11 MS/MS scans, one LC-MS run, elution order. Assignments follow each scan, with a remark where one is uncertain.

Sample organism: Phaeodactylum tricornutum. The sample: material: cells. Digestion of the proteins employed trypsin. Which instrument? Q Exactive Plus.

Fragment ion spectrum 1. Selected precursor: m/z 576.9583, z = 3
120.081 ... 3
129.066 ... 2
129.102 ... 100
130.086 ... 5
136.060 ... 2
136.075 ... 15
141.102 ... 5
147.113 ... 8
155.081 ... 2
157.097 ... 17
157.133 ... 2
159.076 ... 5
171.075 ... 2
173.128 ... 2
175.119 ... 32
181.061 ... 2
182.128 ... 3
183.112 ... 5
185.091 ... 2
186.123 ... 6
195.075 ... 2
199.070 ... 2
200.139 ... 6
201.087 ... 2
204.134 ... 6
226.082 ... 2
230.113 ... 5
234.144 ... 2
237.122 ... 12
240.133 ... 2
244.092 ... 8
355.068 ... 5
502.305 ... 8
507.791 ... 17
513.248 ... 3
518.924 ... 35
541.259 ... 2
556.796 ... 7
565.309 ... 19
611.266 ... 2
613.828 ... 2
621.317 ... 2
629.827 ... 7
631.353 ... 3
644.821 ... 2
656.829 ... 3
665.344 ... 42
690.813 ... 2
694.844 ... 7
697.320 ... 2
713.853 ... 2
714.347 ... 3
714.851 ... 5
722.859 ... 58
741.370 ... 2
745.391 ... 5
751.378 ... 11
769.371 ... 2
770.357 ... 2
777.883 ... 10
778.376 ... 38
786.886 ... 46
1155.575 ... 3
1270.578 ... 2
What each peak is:
175.119,y1
502.305,y4
631.353,y5
745.391,y6
507.791,y8++
565.309,y9++
629.827,y10++
665.344,y11++
722.859,y12++
786.886,y13++
157.097,b2
777.883,b14++
556.796,y9-NH3++
621.317,y10-NH3++
656.829,y11-NH3++
713.853,y12-H2O++
714.347,y12-NH3++
778.376,y13-NH3++
769.371,b14-NH3++
129.102,a2
201.087,int(AE)
244.092,int(QD)
714.851,y12-NH3++ iso1
Candidates, best first:
* GVQDAEDRLNEAQKR (0.99)
Monoisotopic mass: 1727.8551 Da; Backbone bonds with an ion: 10 of 14

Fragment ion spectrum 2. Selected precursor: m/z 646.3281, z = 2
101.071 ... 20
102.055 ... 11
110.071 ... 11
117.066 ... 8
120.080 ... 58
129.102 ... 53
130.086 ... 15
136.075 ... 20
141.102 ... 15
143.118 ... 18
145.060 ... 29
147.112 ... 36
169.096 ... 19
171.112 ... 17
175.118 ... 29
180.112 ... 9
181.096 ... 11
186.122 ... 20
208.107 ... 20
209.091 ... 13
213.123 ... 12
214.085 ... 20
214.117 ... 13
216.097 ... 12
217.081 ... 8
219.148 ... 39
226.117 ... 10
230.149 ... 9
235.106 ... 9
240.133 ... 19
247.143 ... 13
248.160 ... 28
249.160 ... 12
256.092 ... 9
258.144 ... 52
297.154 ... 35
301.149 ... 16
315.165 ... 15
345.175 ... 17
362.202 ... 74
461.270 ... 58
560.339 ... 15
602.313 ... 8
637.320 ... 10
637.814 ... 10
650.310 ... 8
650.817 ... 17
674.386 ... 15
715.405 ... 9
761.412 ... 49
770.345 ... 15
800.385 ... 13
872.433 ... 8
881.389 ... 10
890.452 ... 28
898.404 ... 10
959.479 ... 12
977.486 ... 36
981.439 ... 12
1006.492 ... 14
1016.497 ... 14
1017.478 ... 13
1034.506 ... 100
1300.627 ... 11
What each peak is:
147.112,y1
248.160,y2
362.202,y3
461.270,y4
560.339,y5
674.386,y6
761.412,y7
890.452,y8
977.486,y9
1034.506,y10
145.060,b2
258.144,b3
315.165,b4
129.102,y1-H2O
130.086,y1-NH3
345.175,y3-NH3
959.479,y9-H2O
1016.497,y10-H2O
1017.478,y10-NH3
240.133,b3-H2O
297.154,b4-H2O
117.066,a2
230.149,a3
637.320,p-H2O++
637.814,p-NH3++
143.118,int(GL-CO)
171.112,int(GL)
186.122,int(NV-CO)
214.117,int(NV)
216.097,int(NT)
217.081,int(SE)
301.149,int(SNV)
102.055,E immonium
Candidates, best first:
* SGLGSESNVVNTK (0.99)
Monoisotopic mass: 1290.6416 Da; Backbone bonds with an ion: 11 of 12

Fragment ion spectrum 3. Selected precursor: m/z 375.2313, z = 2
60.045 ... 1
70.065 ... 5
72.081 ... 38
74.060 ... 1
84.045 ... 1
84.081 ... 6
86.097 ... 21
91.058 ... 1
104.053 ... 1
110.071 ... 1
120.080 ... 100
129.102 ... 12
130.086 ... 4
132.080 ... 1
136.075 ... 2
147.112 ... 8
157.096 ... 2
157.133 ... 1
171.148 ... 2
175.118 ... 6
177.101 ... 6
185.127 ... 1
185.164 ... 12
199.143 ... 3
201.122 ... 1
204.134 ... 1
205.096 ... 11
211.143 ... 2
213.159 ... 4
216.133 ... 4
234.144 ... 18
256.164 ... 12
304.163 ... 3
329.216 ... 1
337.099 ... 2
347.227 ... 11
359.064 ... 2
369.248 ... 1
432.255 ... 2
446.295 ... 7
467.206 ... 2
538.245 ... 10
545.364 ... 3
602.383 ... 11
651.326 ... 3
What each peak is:
147.112,y1
234.144,y2
347.227,y3
446.295,y4
545.364,y5
602.383,y6
205.096,b2
304.163,b3
129.102,y1-H2O
130.086,y1-NH3
216.133,y2-H2O
329.216,y3-H2O
177.101,a2
157.096,int(GV)
171.148,int(VV-CO)
185.164,int(VL-CO)
199.143,int(VV)
201.122,int(LS)
213.159,int(VL)
256.164,int(GVV)
369.248,int(GVVL)
60.045,S immonium
72.081,V immonium
84.081,K-NH3 immonium
86.097,L/I immonium
120.080,F immonium
Candidates, best first:
* FGVVLSK (0.99)
Monoisotopic mass: 748.4483 Da; Backbone bonds with an ion: 6 of 6

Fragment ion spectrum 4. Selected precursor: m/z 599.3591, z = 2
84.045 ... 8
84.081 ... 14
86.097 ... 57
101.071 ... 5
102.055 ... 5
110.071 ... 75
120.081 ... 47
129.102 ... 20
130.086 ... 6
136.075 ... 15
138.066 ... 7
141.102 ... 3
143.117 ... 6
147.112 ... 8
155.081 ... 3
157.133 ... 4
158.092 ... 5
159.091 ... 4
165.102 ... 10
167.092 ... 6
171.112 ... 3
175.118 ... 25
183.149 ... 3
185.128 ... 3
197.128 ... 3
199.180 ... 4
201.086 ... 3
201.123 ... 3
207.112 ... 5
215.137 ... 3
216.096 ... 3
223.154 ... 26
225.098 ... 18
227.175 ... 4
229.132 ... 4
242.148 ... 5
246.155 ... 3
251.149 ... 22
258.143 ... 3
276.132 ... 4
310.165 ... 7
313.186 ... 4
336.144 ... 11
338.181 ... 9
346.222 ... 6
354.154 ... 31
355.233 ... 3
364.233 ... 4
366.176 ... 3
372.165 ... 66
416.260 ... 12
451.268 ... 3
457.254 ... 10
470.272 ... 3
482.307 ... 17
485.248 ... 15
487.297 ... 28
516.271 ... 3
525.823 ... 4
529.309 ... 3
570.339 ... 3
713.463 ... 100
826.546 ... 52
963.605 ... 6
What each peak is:
175.118,y1
246.155,y2
416.260,y4
487.297,y5
713.463,y7
826.546,y8
963.605,y9
482.307,y9++
525.823,y10++
372.165,b3
485.248,b4
158.092,y1-NH3
229.132,y2-NH3
470.272,y5-NH3
354.154,b3-H2O
207.112,a2
457.254,a4
143.117,int(GL-CO)
157.133,int(IA-CO)
171.112,int(GL)
185.128,int(IA)
199.180,int(IL-CO)
223.154,int(HI-CO)
225.098,int(SH)
227.175,int(IL)
242.148,int(IAG)
251.149,int(HI)
313.186,int(AGLA)
338.181,int(SHI)
355.233,int(LIAG)
364.233,int(HIL)
86.097,L/I immonium
110.071,H immonium
120.081,F immonium
Candidates, best first:
* FSHILIAGLAR (0.99)
Monoisotopic mass: 1196.7030 Da; Backbone bonds with an ion: 8 of 10

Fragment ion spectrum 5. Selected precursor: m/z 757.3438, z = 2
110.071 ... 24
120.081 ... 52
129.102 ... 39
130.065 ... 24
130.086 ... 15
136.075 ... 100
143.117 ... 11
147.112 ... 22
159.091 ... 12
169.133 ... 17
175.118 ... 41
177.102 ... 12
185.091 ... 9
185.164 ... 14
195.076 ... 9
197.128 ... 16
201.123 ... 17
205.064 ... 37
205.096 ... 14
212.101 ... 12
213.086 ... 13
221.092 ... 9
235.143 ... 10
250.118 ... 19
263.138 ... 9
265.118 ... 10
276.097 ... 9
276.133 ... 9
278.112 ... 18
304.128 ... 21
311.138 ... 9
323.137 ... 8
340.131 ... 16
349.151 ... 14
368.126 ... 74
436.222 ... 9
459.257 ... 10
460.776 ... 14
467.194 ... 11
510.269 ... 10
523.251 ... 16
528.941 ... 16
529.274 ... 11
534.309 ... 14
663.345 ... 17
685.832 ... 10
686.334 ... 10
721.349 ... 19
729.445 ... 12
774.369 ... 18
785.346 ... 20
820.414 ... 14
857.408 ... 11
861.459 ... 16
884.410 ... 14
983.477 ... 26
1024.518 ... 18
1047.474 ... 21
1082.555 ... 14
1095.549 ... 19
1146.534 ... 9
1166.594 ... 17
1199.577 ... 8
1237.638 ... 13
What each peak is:
147.112,y1
523.251,y5
785.346,y7
884.410,y8
1047.474,y9
1146.534,y10
205.064,b2
368.126,b3
467.194,b4
129.102,y1-H2O
130.086,y1-NH3
201.123,y2-NH3
459.257,y5-CH4SO
721.349,y7-CH4SO
820.414,y8-CH4SO
983.477,y9-CH4SO
304.128,b3-CH4SO
340.131,a3
120.081,F immonium
136.075,Y immonium
Candidates, best first:
* M[+15.9949]GYVYVFDAM[+15.9949]SAK (0.90)
Monoisotopic mass: 1512.6629 Da; Backbone bonds with an ion: 7 of 12
Probably co-isolated: NYAAAYC[+57.0215]TGLLAAR (2+, m/z 757.87): y1 175.118, b2 278.112, b3 349.151, y8 861.459, y9 1024.518, y10 1095.549, y11 1166.594

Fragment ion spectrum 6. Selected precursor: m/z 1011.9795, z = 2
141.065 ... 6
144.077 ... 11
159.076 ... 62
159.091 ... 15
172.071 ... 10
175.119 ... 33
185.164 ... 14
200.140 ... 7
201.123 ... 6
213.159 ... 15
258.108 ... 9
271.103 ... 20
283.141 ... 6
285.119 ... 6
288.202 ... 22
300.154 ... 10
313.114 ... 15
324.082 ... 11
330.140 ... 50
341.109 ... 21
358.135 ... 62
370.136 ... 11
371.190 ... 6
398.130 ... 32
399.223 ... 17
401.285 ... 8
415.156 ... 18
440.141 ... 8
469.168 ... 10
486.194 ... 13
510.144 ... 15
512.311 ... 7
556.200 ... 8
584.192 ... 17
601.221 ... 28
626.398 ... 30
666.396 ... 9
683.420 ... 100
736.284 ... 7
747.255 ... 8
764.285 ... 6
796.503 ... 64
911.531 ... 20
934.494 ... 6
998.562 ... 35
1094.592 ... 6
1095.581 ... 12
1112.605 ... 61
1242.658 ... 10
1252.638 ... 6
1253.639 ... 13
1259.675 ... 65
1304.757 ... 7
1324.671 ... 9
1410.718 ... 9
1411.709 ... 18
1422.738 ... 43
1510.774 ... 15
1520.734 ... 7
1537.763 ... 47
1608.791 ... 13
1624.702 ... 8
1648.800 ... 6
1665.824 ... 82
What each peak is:
175.119,y1
1624.702,y14
213.159,b2
185.164,a2
159.091,W immonium
Candidates, best first:
* IVWGDEDDEFNSITQVR (0.60)
* something else (0.40)
Probably co-isolated: VLADIVSAGYVLTEDAEKK (2+, m/z 1011.05): b4 399.223, b5 512.311, y11 1252.638, y13 1410.718

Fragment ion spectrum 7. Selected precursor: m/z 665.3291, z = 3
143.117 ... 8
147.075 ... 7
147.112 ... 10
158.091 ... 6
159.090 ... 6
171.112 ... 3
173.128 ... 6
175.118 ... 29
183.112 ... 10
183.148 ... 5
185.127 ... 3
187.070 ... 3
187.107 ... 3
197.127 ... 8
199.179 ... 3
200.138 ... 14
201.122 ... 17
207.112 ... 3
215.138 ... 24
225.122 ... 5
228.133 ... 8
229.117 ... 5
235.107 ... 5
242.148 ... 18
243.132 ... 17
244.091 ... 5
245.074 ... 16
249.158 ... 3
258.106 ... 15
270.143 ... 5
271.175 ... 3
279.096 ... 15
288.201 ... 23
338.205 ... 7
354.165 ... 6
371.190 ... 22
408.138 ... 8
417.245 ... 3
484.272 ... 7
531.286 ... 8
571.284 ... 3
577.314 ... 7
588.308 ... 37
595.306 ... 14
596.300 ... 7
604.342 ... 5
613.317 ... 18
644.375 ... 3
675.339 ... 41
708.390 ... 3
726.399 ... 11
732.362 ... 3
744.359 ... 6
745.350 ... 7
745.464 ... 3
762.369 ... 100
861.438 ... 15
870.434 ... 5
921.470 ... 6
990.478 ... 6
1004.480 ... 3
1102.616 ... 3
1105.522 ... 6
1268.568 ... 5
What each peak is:
175.118,y1
288.201,y2
417.245,y3
531.286,y4
588.308,y5
675.339,y6
762.369,y7
861.438,y8
990.478,y9
1268.568,y11
243.132,b2
484.272,b4
613.317,b5
726.399,b6
1004.480,b8
158.091,y1-NH3
271.175,y2-NH3
571.284,y5-NH3
744.359,y7-H2O
745.350,y7-NH3
225.122,b2-H2O
338.205,b3-H2O
595.306,b5-H2O
708.390,b6-H2O
215.138,a2
187.107,int(VS)
201.122,int(EV-CO)
229.117,int(EV)
242.148,int(LQ)
244.091,int(NE)
245.074,int(DE)
258.106,int(QE)
279.096,int(YD)
371.190,int(LQE)
408.138,int(YDE)
Candidates, best first:
* EILQEIYDEVSSGNEIR (0.99)
Monoisotopic mass: 1992.9640 Da; Backbone bonds with an ion: 13 of 16

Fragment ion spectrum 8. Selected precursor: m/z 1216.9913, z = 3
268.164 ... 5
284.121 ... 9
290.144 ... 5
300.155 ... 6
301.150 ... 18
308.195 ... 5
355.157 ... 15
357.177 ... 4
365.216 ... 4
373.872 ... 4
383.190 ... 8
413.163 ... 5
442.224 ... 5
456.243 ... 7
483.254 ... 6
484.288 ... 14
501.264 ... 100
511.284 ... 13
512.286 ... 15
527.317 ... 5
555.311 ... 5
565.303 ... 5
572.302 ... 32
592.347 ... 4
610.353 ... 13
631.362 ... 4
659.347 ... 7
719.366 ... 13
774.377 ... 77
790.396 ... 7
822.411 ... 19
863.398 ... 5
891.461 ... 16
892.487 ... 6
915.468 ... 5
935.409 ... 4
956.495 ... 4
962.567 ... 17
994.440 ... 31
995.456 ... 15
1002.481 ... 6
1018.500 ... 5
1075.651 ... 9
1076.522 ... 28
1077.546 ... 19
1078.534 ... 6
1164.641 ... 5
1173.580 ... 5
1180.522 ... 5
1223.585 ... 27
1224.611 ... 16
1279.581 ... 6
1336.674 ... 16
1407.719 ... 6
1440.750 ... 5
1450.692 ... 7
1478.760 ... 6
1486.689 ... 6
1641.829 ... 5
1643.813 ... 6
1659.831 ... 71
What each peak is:
501.264,y5
572.302,y6
719.366,y7
790.396,y8
891.461,y9
1076.522,y11
1223.585,y12
1336.674,y13
1407.719,y14
1478.760,y15
300.155,b3
456.243,b5
555.311,b6
1164.641,b12
631.362,b13++
483.254,y5-H2O
1002.481,y10-NH3
527.317,a6
268.164,int(PGL)
284.121,int(PGE)
301.150,int(QTA)
355.157,int(APGE)
383.190,int(PGLD)
511.284,int(PGLDK)
610.353,int(PGLDKV)
Candidates, best first:
* GIEVGVPGLDKVPLAAILGDQQAALFGQTAFAPGEAK (0.90)
Monoisotopic mass: 3647.9563 Da; Backbone bonds with an ion: 15 of 36

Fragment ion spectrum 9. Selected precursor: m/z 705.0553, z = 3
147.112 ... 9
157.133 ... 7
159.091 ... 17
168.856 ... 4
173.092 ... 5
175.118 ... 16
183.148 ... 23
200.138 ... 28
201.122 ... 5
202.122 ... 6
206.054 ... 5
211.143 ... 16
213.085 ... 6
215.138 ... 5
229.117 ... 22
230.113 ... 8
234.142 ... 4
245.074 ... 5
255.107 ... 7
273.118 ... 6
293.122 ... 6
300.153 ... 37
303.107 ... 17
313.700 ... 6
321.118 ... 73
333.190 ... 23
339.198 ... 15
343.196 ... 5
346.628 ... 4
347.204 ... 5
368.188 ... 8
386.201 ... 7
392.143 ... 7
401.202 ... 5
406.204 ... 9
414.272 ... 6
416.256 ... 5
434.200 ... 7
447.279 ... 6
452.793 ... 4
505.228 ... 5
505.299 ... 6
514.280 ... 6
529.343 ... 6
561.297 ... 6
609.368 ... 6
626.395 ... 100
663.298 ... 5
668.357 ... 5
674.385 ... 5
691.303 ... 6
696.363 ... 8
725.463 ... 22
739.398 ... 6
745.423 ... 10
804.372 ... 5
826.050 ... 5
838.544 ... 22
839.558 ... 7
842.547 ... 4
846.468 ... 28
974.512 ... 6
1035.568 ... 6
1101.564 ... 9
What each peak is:
175.118,y1
416.256,y3
529.343,y4
626.395,y5
313.700,y5++
725.463,y6
838.544,y7
229.117,b2
300.153,b3
804.372,b7
609.368,y5-NH3
201.122,a2
343.196,int(TQL)
392.143,int(FDE)
505.228,int(IFDE)
Candidates, best first:
* IDAIFDEIETQLVPLLQR (0.99)
Monoisotopic mass: 2112.1467 Da; Backbone bonds with an ion: 9 of 17

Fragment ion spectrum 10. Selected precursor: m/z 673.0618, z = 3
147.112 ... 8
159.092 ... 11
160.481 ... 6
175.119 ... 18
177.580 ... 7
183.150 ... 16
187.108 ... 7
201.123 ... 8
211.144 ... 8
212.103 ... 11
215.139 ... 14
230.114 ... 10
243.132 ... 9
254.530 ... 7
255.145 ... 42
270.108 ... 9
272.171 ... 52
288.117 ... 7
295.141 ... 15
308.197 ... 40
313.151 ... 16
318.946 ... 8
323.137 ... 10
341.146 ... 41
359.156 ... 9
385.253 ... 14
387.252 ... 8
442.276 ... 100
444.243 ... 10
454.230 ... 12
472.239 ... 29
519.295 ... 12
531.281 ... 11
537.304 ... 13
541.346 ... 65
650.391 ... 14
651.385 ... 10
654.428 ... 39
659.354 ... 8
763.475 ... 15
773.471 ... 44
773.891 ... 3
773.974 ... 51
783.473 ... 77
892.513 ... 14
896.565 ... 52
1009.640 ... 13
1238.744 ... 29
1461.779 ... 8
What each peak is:
175.119,y1
272.171,y2
385.253,y3
442.276,y4
541.346,y5
654.428,y6
783.473,y7
896.565,y8
1009.640,y9
1238.744,y11
773.471,y14++
288.117,b3
359.156,b4
472.239,b5
255.145,y2-NH3
270.108,b3-H2O
341.146,b4-H2O
454.230,b5-H2O
444.243,a5
183.150,int(LP-CO)
211.144,int(LP)
212.103,int(TQ-H2O)
215.139,int(IT)
230.114,int(TQ)
243.132,int(IE)
308.197,int(LPP)
537.304,int(PPITQ)
650.391,int(PPITQL)
773.974,y14++ iso1
Candidates, best first:
* EGTALPPITQLIELVGIPR (0.99)
Monoisotopic mass: 2016.1619 Da; Backbone bonds with an ion: 13 of 18

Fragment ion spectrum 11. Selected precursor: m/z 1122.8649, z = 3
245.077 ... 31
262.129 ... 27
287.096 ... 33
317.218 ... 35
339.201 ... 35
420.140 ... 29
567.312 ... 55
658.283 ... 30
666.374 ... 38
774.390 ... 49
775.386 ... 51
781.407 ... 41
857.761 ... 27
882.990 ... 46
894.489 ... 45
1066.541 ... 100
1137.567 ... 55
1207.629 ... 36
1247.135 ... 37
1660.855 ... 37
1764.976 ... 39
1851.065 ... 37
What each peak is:
317.218,y3
567.312,y5
666.374,y6
781.407,y7
894.489,y8
1066.541,y10
1137.567,y11
287.096,b3
658.283,b7-NH3
Candidates, best first:
* DGNFAGLDGLEPTVAWENSQQAGDLDVSYGIK (0.90)
Monoisotopic mass: 3365.5688 Da; Backbone bonds with an ion: 8 of 31